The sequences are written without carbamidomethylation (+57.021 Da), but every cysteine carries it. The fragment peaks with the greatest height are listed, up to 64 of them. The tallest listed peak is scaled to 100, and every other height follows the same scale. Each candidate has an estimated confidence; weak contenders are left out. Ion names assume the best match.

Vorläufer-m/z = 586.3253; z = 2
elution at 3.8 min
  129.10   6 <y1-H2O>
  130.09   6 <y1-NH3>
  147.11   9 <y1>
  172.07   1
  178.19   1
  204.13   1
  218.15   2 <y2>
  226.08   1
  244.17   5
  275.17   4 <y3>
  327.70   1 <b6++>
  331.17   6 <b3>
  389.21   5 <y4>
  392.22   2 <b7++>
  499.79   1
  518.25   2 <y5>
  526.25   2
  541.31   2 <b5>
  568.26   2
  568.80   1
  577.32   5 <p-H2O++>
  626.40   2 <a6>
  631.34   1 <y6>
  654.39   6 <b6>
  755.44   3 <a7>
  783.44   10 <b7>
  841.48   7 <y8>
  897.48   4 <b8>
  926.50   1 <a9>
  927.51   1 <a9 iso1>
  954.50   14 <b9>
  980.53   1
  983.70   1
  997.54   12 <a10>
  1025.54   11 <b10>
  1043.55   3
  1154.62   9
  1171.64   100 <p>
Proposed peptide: SSRPLLENGAK
Probability: 99%
Chemical formula: C49H86N16O17 | Error: +0.3 ppm | Bonds covered: 7 of 10 | Precursor neutral mass: 1170.636 Da

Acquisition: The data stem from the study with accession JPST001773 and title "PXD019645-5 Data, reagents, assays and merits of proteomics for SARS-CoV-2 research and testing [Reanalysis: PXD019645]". Protease: trypsin. Note that the instrument was Orbitrap Fusion Lumos.